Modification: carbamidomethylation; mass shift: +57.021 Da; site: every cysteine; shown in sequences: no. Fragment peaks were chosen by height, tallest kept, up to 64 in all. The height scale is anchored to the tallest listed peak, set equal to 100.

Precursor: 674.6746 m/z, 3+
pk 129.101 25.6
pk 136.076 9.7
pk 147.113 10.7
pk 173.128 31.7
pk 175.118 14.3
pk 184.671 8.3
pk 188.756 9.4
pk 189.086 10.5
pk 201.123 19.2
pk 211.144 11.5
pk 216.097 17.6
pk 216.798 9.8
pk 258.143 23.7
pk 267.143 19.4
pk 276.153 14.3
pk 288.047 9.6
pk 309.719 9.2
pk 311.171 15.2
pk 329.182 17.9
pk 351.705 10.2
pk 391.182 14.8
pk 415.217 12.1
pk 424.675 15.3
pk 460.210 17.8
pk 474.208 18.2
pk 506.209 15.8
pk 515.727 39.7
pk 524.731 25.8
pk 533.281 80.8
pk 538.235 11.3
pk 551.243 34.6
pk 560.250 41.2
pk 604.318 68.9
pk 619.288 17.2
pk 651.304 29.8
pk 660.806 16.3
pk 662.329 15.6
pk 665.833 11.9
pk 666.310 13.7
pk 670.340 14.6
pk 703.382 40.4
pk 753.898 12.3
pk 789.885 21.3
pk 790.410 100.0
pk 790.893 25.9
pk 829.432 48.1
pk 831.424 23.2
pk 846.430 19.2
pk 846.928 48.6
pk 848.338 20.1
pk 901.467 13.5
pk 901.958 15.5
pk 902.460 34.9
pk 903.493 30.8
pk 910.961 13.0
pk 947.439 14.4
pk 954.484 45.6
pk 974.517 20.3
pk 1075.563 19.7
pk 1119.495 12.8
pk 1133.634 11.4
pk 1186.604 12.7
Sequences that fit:
1) DTNWHGHVTALSVAPNFR [90%]
Mods: none; Molecular formula: C90H132N28O26; Precursor mass error: +7.5 ppm; Intensity explained: 50%; Bonds covered: 10 of 17; Taxon: Caenorhabditis elegans; Neutral mass: 2021.002 Da; Residues the ladder does not order: D1-N3, W4-H7, P15-F17
What each peak is: internal-VT-CO at 173.128, y1 at 175.118, a2 at 189.086, internal-VT at 201.123, internal-TN at 216.097, internal-SVA at 258.143, y4++ at 267.143, b7++ at 424.675, b8++ at 474.208, b9-H2O++ at 515.727, b9++ at 524.731, y4 at 533.281, b10-H2O++ at 551.243, b10++ at 560.250, y5 at 604.318, b12-H2O++ at 651.304, y6 at 703.382, y7 at 790.410, y15++ at 846.430, b7 at 848.338, y8 at 903.493, b10 at 1119.495

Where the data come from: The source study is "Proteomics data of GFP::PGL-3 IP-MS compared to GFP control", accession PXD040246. The sample was prepared from Caenorhabditis elegans. Recorded for this sample: material: embryos; treatment: heat stress (26 °C); extract: GFP-Trap immunoprecipitation. Cleaved with trypsin. Instrument: Orbitrap Exploris 480; fragmentation: HCD.